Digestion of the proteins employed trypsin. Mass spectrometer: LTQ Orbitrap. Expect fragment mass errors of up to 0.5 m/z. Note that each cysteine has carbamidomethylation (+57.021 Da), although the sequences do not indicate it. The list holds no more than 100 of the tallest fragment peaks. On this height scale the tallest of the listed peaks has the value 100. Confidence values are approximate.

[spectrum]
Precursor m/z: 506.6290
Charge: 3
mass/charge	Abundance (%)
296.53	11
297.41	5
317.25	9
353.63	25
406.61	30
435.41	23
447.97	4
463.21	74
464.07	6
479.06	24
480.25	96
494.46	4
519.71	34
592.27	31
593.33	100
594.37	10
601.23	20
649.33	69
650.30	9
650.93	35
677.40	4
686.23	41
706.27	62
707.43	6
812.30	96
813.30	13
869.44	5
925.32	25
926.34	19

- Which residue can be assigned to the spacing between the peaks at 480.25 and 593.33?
  The separation is 113.08, consistent with leucine or isoleucine (L/I) at residue mass 113.08.

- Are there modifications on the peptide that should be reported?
  No, nothing to report.

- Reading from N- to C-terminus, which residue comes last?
  Lysine [K].

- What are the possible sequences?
  HVEILGYLLYVAK
Confidence: 99%

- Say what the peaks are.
  b5++ 296.53
y3 317.25
y6++ 353.63
b7++ 406.61
y7++ 435.41
b8++ 463.21
b4 479.06
y4 480.25
b9++ 519.71
b5 592.27
y5 593.33
y5 M+1 594.37
b10++ 601.23
b6 649.33
b6 M+1 650.30
b11++ 650.93
b12-H2O++ 677.40
b12++ 686.23
y6 706.27
y6 M+1 707.43
b7 812.30
b7 M+1 813.30
y7 869.44
b8 925.32

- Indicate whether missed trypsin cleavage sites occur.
  No site was missed.

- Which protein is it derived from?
  Os03g0322500 protein (Os03g0322500, B9F873), residues 73 to 85 (not unique: other genes encoding it, 1).